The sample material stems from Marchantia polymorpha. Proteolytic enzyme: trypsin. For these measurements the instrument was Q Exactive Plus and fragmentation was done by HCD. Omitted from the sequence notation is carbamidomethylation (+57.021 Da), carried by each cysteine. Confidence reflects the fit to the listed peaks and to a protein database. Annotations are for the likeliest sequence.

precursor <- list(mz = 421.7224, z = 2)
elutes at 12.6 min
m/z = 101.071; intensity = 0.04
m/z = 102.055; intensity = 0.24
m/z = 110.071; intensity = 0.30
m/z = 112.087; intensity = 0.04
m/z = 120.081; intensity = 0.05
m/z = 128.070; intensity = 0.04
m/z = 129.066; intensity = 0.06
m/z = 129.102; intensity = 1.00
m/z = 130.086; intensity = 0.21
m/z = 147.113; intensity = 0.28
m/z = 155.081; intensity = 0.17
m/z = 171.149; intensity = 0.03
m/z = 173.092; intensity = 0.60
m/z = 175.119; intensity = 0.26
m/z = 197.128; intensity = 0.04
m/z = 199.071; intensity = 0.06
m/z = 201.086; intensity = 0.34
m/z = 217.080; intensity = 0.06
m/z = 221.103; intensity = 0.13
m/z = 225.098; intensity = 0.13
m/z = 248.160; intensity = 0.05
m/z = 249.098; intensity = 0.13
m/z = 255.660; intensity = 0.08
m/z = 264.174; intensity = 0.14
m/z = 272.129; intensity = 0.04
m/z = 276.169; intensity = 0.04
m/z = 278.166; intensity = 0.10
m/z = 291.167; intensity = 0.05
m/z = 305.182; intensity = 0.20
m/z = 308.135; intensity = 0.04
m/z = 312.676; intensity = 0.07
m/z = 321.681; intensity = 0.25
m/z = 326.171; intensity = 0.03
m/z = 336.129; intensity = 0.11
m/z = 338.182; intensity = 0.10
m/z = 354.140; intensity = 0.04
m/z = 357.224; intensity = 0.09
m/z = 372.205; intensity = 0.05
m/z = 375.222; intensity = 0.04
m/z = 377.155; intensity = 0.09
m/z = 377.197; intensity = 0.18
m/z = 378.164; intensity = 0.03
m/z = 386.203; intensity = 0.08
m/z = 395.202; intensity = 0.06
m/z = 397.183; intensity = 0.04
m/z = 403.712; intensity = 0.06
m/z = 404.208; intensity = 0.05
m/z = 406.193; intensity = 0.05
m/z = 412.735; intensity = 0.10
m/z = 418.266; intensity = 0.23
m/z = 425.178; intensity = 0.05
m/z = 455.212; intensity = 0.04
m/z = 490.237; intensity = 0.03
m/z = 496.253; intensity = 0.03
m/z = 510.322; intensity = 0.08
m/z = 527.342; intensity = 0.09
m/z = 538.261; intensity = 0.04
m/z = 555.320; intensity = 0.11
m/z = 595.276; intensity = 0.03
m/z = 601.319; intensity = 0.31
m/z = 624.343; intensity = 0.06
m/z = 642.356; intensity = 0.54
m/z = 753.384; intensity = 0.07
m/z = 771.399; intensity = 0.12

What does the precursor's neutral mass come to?
M = (m/z − 1.00728) × 2 = 841.430 Da.

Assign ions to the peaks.
147.113: y1 +K
248.160: y2 +T
305.182: y3 +G
418.266: y4 +L
555.320: y5 +H
278.166: y5 2+
642.356: y6 +S
321.681: y6 2+
771.399: y7 +E
386.203: y7 2+
201.086: b2 +AE
425.178: b4 +SH
538.261: b5 +L
129.102: y1-H2O
130.086: y1-NH3
624.343: y6-H2O
312.676: y6-H2O 2+
753.384: y7-H2O
377.197: y7-H2O 2+
173.092: a2
397.183: a4
199.071: ES-H2O internal
217.080: ES internal
225.098: SH internal
336.129: ESH-H2O internal
338.182: SHL internal
354.140: ESH internal
395.202: SHLG internal
102.055: imm(E)
110.071: imm(H)

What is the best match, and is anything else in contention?
AESHLGTK
Confidence: 99%

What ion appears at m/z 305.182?
m/z 305.182: y3, the last 3 residues (GTK), charge 1+.

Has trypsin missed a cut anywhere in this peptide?
Count: 0.